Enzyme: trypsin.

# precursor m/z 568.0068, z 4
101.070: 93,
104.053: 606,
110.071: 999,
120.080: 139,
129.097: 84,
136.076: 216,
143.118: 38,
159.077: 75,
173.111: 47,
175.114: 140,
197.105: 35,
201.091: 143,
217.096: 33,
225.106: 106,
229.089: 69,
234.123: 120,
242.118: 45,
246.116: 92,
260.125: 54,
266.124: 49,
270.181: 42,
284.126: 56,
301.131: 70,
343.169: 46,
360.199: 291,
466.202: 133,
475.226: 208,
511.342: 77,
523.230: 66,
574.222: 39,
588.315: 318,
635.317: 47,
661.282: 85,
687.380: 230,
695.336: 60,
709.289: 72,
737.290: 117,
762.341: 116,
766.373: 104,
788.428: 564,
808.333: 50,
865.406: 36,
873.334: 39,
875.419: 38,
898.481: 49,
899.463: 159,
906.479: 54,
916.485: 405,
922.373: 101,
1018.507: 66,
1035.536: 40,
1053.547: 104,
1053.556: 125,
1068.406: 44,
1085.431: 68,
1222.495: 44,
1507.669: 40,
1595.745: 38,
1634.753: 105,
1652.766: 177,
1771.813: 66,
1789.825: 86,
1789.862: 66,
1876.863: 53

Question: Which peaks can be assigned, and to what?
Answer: 360.199 [y3+] | 475.226 [y4+] | 588.315 [y5+] | 687.380 [y6+] | 788.428 [y7+] | 916.485 [y8+] | 1053.547 [y9+] | 1595.745 [y13+] | 1652.766 [y14+] | 1789.825 [y15+] | 1876.863 [y16+] | 343.169 [y3-NH3+] | 898.481 [y8-H2O+] | 899.463 [y8-NH3+] | 1035.536 [y9-H2O+] | 1634.753 [y14-H2O+] | 1771.813 [y15-H2O+] | 266.124 [int(HQ)] | 301.131 [int(YH)] | 101.070 [Imm-Q] | 104.053 [Imm-M] | 110.071 [Imm-H] | 120.080 [Imm-F] | 136.076 [Imm-Y]

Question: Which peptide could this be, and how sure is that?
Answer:
  MNFSHGSYEYHQTVLDNAR (confidence 99%)